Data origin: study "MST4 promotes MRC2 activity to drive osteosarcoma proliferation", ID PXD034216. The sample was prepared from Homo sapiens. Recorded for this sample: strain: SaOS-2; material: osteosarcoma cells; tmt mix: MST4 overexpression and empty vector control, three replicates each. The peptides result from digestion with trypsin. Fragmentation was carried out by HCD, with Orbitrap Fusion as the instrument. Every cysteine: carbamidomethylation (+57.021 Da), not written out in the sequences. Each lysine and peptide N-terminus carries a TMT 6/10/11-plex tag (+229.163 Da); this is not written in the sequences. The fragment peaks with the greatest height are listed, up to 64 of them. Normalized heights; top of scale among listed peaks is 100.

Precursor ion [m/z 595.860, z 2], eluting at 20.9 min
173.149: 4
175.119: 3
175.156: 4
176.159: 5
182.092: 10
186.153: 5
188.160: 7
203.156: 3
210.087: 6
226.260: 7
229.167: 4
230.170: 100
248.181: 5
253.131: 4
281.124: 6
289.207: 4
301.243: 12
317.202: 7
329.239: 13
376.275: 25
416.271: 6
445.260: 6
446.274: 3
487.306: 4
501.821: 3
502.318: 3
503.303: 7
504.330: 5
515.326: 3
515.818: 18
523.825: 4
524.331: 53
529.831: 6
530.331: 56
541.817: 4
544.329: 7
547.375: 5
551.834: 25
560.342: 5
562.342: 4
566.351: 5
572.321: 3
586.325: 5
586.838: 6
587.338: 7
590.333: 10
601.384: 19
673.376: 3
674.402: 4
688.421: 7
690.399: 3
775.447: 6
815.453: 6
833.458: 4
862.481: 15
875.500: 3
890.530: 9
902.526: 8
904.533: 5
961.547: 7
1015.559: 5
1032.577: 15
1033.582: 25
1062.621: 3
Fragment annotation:
y1 +K	376.28
y2 +Q	504.33
y3 +P	601.38
y4 +S	688.42
y5 +S	775.45
y6 +S	862.48
b1 +V	329.24
b2 +S	416.27
b3 +S	503.30
b4 +S	590.33
b6 +PQ	815.45
y2-17	487.31
b4-18	572.32
a1	301.24
a4	562.34
parent-17^2	587.34
tag ion	230.17
Ranking: {"VSSSPQK": 0.99}
Calculated monoisotopic mass: 1189.7072 Da | Explained intensity: 39% | Protein: Retinoic acid-induced protein 1 (RAI1, Q7Z5J4) | Location: 1189-1195 | Protein's organism: Homo sapiens | Precursor neutral mass: 1189.705 Da | Order not shown by the fragments: none